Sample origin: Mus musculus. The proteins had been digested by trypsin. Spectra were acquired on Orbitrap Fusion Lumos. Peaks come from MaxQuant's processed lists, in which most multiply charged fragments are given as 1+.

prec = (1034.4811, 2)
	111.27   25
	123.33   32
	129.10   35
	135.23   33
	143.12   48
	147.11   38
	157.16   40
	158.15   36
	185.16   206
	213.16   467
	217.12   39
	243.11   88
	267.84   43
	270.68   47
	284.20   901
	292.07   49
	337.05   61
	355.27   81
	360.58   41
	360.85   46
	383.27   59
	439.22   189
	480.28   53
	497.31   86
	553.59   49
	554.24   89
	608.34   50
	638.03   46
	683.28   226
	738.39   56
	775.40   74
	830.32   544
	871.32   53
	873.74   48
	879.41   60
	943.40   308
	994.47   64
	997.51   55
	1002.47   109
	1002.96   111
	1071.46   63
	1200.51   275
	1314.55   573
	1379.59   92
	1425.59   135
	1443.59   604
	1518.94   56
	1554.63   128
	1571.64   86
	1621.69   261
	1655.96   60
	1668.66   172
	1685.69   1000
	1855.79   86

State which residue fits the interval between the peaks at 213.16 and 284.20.
Measured gap 71.04 versus residue mass 71.04: a match to alanine (A).

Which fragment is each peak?
| m/z | ion |
|---|---|
| 147.11 | y1 +K |
| 439.22 | y3 +YE |
| 554.24 | y4 +D |
| 683.28 | y5 +E |
| 830.32 | y6 +M[+15.9949] |
| 943.40 | y7 +L |
| 1071.46 | y8 +Q |
| 1200.51 | y9 +E |
| 1314.55 | y10 +N |
| 1443.59 | y11 +E |
| 1571.64 | y12 +Q |
| 1685.69 | y13 +N |
| 1855.79 | y15 +AV |
| 213.16 | b2 +VL |
| 284.20 | b3 +A |
| 383.27 | b4 +V |
| 497.31 | b5 +N |
| 129.10 | y1-H2O |
| 879.41 | y7-CH4SO |
| 1379.59 | y11-CH4SO |
| 1425.59 | y11-H2O |
| 1554.63 | y12-NH3 |
| 1621.69 | y13-CH4SO |
| 1668.66 | y13-NH3 |
| 480.28 | b5-NH3 |
| 608.34 | b6-NH3 |
| 185.16 | a2 |
| 355.27 | a4 |
| 243.11 | internal-NQ |

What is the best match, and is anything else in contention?
VLAVNQENEQLM[+15.9949]EDYEK
Confidence in the match: 99%
Runners-up: -